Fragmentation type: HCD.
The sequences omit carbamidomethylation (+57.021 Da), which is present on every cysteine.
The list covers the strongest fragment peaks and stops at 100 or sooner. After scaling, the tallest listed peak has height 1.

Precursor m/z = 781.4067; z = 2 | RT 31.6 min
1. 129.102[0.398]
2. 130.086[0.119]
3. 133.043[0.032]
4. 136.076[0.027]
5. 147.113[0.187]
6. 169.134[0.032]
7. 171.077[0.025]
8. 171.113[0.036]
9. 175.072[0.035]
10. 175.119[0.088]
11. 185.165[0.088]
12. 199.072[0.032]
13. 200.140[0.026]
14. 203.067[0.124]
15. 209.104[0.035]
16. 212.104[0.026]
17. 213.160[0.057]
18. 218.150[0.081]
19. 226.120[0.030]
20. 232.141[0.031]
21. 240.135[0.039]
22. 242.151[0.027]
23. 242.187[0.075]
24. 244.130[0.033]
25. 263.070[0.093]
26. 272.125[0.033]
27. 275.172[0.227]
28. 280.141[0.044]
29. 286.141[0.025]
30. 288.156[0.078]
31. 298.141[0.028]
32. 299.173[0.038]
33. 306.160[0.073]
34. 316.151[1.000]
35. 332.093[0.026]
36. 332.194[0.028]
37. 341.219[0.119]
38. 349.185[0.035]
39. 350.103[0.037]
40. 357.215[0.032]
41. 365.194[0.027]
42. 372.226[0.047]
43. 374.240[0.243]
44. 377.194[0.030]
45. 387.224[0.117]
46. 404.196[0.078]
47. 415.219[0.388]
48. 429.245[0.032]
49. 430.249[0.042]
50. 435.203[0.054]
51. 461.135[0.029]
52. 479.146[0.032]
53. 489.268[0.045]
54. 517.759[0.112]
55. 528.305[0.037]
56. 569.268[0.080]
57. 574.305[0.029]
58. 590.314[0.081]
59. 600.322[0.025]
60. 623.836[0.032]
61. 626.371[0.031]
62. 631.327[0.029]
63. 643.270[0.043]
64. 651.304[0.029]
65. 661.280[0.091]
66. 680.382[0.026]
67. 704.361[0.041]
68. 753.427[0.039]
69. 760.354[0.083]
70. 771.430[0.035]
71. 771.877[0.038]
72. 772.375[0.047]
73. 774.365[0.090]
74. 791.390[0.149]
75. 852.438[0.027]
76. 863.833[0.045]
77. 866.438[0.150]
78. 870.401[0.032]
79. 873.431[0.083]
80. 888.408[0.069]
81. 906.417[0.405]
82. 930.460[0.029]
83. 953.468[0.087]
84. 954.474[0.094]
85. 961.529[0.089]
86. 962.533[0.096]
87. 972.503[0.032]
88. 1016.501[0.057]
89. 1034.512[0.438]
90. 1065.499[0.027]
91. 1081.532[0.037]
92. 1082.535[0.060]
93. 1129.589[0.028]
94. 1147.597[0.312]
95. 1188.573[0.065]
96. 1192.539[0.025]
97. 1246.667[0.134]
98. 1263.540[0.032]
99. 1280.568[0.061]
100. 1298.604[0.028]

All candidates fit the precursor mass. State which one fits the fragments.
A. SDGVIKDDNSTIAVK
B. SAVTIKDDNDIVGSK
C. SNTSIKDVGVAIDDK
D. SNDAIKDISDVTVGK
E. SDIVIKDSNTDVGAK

The answer is SDIVIKDSNTDVGAK, option E. How many b and y ions match? 3 for A, 1 for B, 1 for C, 1 for D and 23 for E.

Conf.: 99%
Peak assignments: b3 at 316.151, y10 at 1034.512, y9 at 906.417, y1-H2O at 129.102, b4 at 415.219, y11 at 1147.597, y4 at 374.240, y3 at 275.172, y1 at 147.113, y8 at 791.390, y12 at 1246.667, b2 at 203.067, y1-NH3 at 130.086, a4 at 387.224, y10^2+ at 517.759, y8-NH3 at 774.365, int(IV-CO) at 185.165, y6 at 590.314, y2 at 218.150, a3 at 288.156, int(IK) at 242.187, y9-H2O at 888.408, b11 at 1188.573, int(IV) at 213.160, y10-H2O at 1016.501, y5 at 489.268, y7 at 704.361, b5 at 528.305, b7 at 771.430, a2 at 175.072, int(KD) at 244.130, int(DVG) at 272.125, y4-NH3 at 357.215, b9 at 972.503, y12^2+ at 623.836, y11^2+ at 574.305, b3-H2O at 298.141, y11-H2O at 1129.589, y2-H2O at 200.140, y13^2+ at 680.382